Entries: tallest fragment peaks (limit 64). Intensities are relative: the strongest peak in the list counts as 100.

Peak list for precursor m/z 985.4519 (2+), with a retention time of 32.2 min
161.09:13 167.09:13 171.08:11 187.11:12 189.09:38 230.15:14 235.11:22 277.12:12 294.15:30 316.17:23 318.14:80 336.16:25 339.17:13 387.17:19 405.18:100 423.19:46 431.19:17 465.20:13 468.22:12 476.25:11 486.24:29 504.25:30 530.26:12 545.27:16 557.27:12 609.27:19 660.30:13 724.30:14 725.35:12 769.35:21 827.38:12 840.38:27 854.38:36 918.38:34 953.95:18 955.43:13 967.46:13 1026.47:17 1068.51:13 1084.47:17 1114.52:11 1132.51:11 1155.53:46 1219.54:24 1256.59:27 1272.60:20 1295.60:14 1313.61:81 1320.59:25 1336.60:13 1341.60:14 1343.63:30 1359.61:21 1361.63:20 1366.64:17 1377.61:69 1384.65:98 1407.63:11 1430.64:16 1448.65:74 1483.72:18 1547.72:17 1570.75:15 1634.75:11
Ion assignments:
y(2) +M(+15.99)K 294.15
y(4) +WE 609.27
y(5) +D 724.30
y(6) +H(+57.02) 918.38
y(8) +TL 1132.51
y(9) +S 1219.54
y(10) +T 1320.59
y(11) +G 1377.61
y(12) +A 1448.65
y(14) +SV 1634.75
b(2) +ST 189.09
b(3) +F 336.16
b(4) +S 423.19
b(13) 1361.63
b(14) +W 1547.72
y(2)-CH4SO 230.15
y(2)-NH3 277.12
y(4)-CH4SO 545.27
y(5)-CH4SO 660.30
y(6)-CH4SO 854.38
y(7)-CH4SO 967.46
y(8)-CH4SO 1068.51
y(10)-CH4SO 1256.59
y(11)-CH4SO 1313.61
y(11)-H2O 1359.61
y(12)-CH4SO 1384.65
y(12)-H2O 1430.64
y(13)-CH4SO 1483.72
y(14)-CH4SO 1570.75
b(2)-H2O 171.08
b(3)-H2O 318.14
b(4)-H2O 405.18
b(5)-H2O 504.25
b(13)-H2O 1343.63
a(2) 161.09
SV internal 187.11
FS internal 235.11
Putative peptide: STFSVAGTSTLH(+57.02)DWEM(+15.99)K
Match confidence: moderate
Runners-up: STFSVAGTSTLH(+57.02)DW(+15.99)EMK, very low
Positional isomers that this scan does not fully resolve.
Source protein: Lipid/polyisoprenoid-binding YceI-like domain-containing protein (Fjoh_1780, A5FJ04)
Residues: 37-53

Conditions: organism=Flavobacterium johnsoniae UW101. The sample: strain: UW101; extract: SDS-PAGE gel bands, trypsin digest. Enzymatic digestion was performed using trypsin. The spectra were recorded on Orbitrap Fusion Lumos.